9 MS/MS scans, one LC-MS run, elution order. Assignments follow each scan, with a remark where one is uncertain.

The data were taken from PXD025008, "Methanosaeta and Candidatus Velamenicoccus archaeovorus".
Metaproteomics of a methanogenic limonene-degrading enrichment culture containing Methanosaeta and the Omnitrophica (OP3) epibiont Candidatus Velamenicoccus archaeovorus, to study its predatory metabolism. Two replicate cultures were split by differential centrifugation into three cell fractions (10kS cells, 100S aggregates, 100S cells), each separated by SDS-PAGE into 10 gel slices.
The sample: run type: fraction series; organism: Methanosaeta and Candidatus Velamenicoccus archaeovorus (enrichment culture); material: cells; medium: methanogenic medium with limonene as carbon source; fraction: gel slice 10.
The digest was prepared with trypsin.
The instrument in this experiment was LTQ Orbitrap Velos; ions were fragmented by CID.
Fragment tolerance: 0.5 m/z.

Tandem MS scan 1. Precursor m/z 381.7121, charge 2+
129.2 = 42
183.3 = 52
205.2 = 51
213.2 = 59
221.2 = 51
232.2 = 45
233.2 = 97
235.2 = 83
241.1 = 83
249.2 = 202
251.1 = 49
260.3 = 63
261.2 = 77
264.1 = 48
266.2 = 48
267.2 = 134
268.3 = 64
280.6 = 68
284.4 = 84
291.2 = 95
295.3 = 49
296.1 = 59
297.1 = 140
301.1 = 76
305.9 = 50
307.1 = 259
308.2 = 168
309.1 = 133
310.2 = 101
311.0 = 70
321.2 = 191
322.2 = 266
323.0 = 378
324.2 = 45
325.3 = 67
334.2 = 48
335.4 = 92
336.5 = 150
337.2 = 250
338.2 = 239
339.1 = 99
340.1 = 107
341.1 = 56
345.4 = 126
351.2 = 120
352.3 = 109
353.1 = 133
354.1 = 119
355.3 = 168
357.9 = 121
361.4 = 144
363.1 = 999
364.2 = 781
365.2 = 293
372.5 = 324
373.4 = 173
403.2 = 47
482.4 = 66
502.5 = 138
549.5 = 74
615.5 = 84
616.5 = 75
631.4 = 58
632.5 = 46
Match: M(ox)LAGINK 35%
Fragment annotation: 615.5 [y6], 129.2 [y1-H2O], 233.2 [a2], 372.5 [precursor-H2O(2+)]

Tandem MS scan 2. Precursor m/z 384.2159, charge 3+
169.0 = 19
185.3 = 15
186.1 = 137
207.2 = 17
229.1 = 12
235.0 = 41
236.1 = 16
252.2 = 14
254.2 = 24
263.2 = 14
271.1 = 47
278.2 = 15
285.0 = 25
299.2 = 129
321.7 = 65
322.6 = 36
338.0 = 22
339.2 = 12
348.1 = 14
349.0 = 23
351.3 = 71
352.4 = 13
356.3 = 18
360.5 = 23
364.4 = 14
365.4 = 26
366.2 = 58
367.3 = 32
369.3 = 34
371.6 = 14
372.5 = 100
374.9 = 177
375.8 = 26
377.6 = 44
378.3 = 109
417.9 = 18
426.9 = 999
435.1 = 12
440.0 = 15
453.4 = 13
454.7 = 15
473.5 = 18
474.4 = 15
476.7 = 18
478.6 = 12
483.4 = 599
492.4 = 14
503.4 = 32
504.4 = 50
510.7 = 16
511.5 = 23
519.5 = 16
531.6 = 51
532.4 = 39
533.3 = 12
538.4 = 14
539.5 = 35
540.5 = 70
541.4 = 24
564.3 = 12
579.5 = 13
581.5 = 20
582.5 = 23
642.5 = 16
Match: ANLPITAHASR 95%
Intensity explained: 54%
Fragment annotation: 321.7 [y6(2+)], 426.9 [y8(2+)], 483.4 [y9(2+)], 540.5 [y10(2+)], 186.1 [b2], 299.2 [b3]

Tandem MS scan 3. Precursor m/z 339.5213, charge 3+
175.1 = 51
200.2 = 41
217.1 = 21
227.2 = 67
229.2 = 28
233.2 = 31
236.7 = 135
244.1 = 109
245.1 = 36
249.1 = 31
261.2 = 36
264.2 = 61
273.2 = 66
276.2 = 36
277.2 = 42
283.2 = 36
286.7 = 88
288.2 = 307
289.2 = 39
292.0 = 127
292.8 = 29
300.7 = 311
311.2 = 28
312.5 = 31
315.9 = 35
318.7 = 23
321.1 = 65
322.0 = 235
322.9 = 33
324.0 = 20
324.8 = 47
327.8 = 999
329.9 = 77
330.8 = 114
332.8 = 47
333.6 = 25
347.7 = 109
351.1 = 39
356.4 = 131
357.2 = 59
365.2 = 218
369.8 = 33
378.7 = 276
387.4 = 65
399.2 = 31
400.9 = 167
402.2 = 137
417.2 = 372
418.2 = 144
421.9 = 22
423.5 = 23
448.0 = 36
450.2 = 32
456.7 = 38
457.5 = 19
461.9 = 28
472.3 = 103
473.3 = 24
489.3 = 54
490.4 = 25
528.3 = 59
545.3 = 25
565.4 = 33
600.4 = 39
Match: SRLDQELR 90%
Intensity explained: 36%
Fragment annotation: 175.1 [y1], 288.2 [y2], 417.2 [y3], 545.3 [y4], 330.8 [y5(2+)], 244.1 [b2], 472.3 [b4], 236.7 [b4(2+)], 600.4 [b5], 300.7 [b5(2+)], 365.2 [b6(2+)], 356.4 [b6-H2O(2+)], 418.2 [y3 iso1], 473.3 [b4 iso1]

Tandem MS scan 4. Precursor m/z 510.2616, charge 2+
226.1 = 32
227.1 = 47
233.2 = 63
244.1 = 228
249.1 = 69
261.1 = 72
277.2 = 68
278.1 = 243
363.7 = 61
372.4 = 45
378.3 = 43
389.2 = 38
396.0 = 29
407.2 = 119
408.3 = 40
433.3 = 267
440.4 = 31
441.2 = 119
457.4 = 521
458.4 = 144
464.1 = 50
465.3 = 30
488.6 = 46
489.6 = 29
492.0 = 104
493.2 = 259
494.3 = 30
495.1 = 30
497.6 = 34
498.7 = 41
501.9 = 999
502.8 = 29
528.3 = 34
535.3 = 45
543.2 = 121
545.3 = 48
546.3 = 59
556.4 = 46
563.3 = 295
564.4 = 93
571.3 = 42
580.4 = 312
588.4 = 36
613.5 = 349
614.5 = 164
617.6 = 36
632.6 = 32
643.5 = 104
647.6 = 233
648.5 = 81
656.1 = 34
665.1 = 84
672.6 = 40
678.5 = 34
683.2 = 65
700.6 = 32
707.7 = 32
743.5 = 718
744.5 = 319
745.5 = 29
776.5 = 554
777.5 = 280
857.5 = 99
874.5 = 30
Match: DQYGVPNVK 75%
Fragment annotation: 457.4 [y4], 556.4 [y5], 613.5 [y6], 776.5 [y7], 244.1 [b2], 407.2 [b3], 464.1 [b4], 563.3 [b5], 440.4 [y4-NH3], 226.1 [b2-H2O], 227.1 [b2-NH3], 389.2 [b3-H2O], 545.3 [b5-H2O], 546.3 [b5-NH3], 535.3 [a5], 408.3 [b3 iso1], 458.4 [y4 iso1], 564.4 [b5 iso1], 614.5 [y6 iso1], 777.5 [y7 iso1]

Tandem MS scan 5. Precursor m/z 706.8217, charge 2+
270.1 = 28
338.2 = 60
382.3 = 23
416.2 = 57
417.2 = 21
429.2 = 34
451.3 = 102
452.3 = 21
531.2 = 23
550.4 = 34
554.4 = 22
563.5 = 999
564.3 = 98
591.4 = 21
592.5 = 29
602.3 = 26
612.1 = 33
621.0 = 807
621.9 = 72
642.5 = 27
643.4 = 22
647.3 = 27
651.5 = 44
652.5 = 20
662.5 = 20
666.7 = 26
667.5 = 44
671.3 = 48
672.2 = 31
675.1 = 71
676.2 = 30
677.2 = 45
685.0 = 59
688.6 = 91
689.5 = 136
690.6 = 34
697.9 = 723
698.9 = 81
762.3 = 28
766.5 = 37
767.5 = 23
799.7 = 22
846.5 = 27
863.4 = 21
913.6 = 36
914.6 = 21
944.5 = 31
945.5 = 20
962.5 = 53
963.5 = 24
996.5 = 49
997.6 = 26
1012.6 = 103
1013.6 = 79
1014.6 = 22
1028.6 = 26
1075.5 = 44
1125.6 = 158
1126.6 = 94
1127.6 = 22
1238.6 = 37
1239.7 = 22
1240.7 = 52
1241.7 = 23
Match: ATDPDM(ox)DTVLYR 99%
Intensity explained: 69%
Fragment annotation: 338.2 [y2], 451.3 [y3], 550.4 [y4], 651.5 [y5], 766.5 [y6], 913.6 [y7], 1028.6 [y8], 1125.6 [y9], 563.5 [y9(2+)], 1240.7 [y10], 621.0 [y10(2+)], 647.3 [b6], 762.3 [b7], 863.4 [b8], 962.5 [b9], 1075.5 [b10], 1238.6 [b11], 944.5 [b9-H2O], 697.9 [precursor-H2O(2+)], 452.3 [y3 iso1], 652.5 [y5 iso1], 767.5 [y6 iso1], 914.6 [y7 iso1], 963.5 [b9 iso1], 1126.6 [y9 iso1], 1239.7 [b11 iso1], 1241.7 [y10 iso1]

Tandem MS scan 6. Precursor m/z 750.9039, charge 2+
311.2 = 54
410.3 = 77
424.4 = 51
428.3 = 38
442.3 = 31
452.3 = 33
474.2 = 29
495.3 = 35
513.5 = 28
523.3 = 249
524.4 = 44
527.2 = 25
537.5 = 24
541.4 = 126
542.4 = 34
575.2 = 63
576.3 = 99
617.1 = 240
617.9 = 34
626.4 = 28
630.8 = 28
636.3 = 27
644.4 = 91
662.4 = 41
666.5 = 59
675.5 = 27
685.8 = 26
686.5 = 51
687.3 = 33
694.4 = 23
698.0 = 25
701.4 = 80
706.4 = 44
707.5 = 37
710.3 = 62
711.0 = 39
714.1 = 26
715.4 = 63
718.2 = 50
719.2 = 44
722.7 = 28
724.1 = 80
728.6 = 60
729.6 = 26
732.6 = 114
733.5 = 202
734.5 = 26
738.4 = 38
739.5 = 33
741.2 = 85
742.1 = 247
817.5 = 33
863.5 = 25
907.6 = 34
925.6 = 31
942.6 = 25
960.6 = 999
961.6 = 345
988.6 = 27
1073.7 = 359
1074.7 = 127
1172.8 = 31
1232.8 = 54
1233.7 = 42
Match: VGATVLPTSVGNTER 98%
Intensity explained: 57%
Fragment annotation: 576.3 [y5], 675.5 [y6], 863.5 [y8], 960.6 [y9], 1073.7 [y10], 1172.8 [y11], 428.3 [b5], 541.4 [b6], 925.6 [b10], 942.6 [y9-H2O], 311.2 [b4-H2O], 410.3 [b5-H2O], 523.3 [b6-H2O], 907.6 [b10-H2O], 513.5 [a6], 742.1 [precursor-H2O(2+)], 524.4 [b6-H2O iso1], 542.4 [b6 iso1], 961.6 [y9 iso1], 1074.7 [y10 iso1]

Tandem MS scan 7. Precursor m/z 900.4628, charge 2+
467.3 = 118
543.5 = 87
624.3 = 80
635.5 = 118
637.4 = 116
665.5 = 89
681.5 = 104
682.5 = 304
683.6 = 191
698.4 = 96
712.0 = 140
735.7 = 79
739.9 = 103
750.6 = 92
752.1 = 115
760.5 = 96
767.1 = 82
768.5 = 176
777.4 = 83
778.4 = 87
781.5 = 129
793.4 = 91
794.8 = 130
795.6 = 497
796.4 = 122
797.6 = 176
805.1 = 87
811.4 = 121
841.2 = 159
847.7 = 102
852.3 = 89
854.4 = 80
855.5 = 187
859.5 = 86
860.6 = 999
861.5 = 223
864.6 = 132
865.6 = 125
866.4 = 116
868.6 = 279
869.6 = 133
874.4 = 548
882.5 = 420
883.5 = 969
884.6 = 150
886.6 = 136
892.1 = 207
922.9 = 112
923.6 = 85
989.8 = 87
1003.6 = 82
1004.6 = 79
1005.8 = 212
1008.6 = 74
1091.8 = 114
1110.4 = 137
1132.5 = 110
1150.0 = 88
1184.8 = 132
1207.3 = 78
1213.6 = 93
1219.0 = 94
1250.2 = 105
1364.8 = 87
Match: none found

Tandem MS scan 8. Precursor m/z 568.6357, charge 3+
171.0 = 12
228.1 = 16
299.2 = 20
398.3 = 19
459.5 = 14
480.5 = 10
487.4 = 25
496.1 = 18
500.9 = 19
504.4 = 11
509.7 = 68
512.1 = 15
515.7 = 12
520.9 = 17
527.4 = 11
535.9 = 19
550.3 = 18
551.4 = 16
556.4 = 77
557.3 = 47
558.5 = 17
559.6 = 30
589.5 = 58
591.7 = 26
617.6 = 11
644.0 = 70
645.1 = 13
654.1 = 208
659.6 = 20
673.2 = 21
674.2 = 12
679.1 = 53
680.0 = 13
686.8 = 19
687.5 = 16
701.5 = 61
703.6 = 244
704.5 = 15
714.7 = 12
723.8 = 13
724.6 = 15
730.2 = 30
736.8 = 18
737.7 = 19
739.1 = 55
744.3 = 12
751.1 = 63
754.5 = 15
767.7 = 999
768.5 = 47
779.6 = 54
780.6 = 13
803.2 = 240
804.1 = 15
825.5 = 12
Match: VAGAVEFLDDAALKER 98%
Intensity explained: 61%
Fragment annotation: 589.5 [y10(2+)], 654.1 [y11(2+)], 703.6 [y12(2+)], 739.1 [y13(2+)], 767.7 [y14(2+)], 803.2 [y15(2+)], 299.2 [b4]

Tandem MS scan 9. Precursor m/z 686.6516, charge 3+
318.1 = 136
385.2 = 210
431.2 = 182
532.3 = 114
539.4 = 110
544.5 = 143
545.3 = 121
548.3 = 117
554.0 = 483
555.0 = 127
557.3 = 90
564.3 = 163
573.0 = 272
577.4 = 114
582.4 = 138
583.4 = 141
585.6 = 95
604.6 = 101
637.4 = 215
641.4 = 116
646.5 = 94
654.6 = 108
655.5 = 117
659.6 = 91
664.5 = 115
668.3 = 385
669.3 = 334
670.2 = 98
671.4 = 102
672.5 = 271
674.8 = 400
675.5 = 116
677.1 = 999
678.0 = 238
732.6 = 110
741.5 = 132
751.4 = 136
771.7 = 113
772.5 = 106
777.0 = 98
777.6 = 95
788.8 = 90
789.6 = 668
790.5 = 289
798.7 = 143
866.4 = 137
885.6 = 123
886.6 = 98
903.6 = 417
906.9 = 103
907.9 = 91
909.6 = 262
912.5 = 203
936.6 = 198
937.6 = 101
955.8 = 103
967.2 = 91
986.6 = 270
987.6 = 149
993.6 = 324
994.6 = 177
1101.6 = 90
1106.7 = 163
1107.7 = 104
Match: SFNIDSLSVGATDNPDYSR 95%
Intensity explained: 16%
Fragment annotation: 637.4 [y5], 751.4 [y6], 866.4 [y7], 967.2 [y8], 548.3 [y10(2+)], 641.4 [y12(2+)], 741.5 [y14(2+)], 912.5 [y17(2+)], 577.4 [b5], 664.5 [b6], 654.6 [b13(2+)], 903.6 [y17-H2O(2+)]